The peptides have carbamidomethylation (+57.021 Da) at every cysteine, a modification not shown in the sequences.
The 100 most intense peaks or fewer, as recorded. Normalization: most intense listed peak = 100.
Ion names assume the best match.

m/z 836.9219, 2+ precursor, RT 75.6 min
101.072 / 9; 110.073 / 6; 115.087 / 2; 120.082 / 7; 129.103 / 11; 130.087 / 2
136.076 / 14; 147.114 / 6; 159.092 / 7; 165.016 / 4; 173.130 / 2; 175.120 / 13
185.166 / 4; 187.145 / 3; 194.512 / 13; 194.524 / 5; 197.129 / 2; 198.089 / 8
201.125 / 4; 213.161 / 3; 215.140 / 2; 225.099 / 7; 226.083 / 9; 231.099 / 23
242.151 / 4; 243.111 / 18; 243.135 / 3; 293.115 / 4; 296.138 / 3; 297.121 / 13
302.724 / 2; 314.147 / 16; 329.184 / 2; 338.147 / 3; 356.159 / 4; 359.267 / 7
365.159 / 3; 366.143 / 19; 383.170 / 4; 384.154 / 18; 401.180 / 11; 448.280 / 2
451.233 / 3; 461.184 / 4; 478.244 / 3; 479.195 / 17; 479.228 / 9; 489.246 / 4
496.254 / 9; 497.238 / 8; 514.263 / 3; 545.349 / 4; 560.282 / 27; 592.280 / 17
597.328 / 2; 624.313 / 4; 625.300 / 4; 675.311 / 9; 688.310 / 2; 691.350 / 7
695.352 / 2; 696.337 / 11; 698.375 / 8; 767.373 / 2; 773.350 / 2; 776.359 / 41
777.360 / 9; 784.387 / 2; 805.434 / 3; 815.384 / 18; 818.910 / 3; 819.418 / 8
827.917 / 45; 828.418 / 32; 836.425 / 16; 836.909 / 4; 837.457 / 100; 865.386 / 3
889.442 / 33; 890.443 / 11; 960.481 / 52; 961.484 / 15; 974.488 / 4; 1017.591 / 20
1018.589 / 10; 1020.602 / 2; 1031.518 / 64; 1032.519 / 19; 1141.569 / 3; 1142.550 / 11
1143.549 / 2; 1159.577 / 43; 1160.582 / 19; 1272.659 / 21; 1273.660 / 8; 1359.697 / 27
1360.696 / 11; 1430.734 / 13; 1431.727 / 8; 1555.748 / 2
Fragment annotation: 489.246 is y4, 560.282 is y5, 675.311 is y6, 776.359 is y7, 889.442 is y8, 960.481 is y9, 1031.518 is y10, 1159.577 is y11, 1272.659 is y12, 1359.697 is y13, 1430.734 is y14, 243.111 is b2, 314.147 is b3, 401.180 is b4, 514.263 is b5, 1141.569 is y11-18, 1142.550 is y11-17, 225.099 is b2-18, 226.083 is b2-17, 296.138 is b3-18, 297.121 is b3-17, 383.170 is b4-18, 384.154 is b4-17, 496.254 is b5-18, 497.238 is b5-17, 624.313 is b6-18, 625.300 is b6-17, 695.352 is b7-18, 696.337 is b7-17, 767.373 is b8-17, 101.072 is a1, 827.917 is precursor-18(2+), 173.130 is int SL-28, 187.145 is int IT-28, 197.129 is int IT-18, 201.125 is int SL, 215.140 is int IT, 242.151 is int LQ, 329.184 is int SLQ, 777.360 is y7 iso1, 828.418 is precursor-18(2+) iso1, 890.443 is y8 iso1, 961.484 is y9 iso1, 1032.519 is y10 iso1, 1143.549 is y11-17 iso1, 1160.582 is y11 iso1, 1273.660 is y12 iso1, 1360.696 is y13 iso1, 1431.727 is y14 iso1
Best candidate: QNASLQAAITDAEQRG - 0.99
Chemical formula: C67H113N23O27 | Explained intensity: 61% | Protein's organism: Homo sapiens | Precursor neutral mass: 1671.829 Da | Stretches of unproven order: Q1-N2, E13-G16

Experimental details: organism=Homo sapiens. Sample details: material: saliva; clinical group: healthy. Precursors were fragmented using HCD.